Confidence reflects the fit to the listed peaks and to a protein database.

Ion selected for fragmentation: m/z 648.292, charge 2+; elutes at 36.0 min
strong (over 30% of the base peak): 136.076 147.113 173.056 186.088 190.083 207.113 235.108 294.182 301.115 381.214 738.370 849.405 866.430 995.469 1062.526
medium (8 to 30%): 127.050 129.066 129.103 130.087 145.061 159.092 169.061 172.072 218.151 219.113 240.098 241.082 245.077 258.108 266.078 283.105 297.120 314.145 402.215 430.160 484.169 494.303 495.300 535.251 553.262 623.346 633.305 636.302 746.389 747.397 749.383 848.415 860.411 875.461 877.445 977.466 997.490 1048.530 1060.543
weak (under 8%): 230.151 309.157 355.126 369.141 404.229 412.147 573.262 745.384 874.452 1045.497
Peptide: DGQEQDELSFK
Probability: 0.99
Other possibilities: none
Modified residues: none
Elemental formula: C54H82N14O23
Calculated monoisotopic mass: 1294.5677 Da
Explained intensity: 60%
Bonds covered: 9 of 10
Source protein: Protein kinase C and casein kinase substrate in neurons protein 1 (PACSIN1, Q9BY11)
Protein positions: 397-407
Order taken from the database: D1-G2
Fragment annotation: 207.113 = internal SF-CO, 381.214 = y3, 995.469 = y8, 738.370 = y6, 866.430 = y7, 235.108 = internal SF, 849.405 = y7-NH3, 173.056 = b2, 147.113 = y1, 301.115 = b3, 186.088 = internal GQ, 294.182 = y2, 623.346 = y5, 494.303 = y4, 553.262 = y9-H2O²⁺, 283.105 = b3-H2O, 129.103 = y1-H2O, 977.466 = y8-H2O, 130.087 = y1-NH3, 145.061 = a2, 430.160 = b4, 240.098 = internal QE-H2O, 258.108 = internal QE, 848.415 = y7-H2O, 245.077 = internal DE, 412.147 = b4-H2O

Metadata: Organism(s): Homo sapiens. For these spectra the fragmentation method was HCD.